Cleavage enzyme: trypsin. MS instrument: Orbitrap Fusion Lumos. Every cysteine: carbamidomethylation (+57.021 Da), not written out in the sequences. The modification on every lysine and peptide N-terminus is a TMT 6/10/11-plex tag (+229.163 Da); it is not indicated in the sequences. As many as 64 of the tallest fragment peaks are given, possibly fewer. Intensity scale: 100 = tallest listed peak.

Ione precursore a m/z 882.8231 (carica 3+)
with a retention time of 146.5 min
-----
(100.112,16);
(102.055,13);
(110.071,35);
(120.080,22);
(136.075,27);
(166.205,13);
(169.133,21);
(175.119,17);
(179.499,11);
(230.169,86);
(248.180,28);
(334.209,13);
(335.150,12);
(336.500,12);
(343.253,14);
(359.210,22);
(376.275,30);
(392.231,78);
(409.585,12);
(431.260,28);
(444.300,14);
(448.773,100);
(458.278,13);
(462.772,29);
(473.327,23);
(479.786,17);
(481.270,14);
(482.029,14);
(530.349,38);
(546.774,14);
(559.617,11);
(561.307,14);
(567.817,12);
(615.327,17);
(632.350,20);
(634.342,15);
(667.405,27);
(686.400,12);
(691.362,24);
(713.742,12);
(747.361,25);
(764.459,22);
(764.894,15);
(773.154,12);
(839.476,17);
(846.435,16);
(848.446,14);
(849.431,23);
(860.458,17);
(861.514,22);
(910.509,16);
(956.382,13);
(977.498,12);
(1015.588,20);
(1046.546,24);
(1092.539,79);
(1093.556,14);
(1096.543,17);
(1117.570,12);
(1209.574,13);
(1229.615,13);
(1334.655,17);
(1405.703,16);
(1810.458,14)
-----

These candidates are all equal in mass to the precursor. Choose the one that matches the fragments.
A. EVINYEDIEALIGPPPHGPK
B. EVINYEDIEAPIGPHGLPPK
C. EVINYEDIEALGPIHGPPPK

(A)
b and y ions matched in the spectrum: 16 for A, 8 for B and 10 for C.

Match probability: 0.99
Annotated peaks: y1 at 376.275; y2 at 473.327; y3 at 530.349; y4 at 667.405; y4^2+ at 334.209; y5 at 764.459; y6 at 861.514; y6^2+ at 431.260; y7^2+ at 479.786; y8 at 1015.588; b1 at 359.210; b2 at 458.278; b6 at 977.498; b7 at 1092.539; b9 at 1334.655; b10 at 1405.703; imm E at 102.055; imm H at 110.071; imm Y at 136.075; cleaved tag at 230.169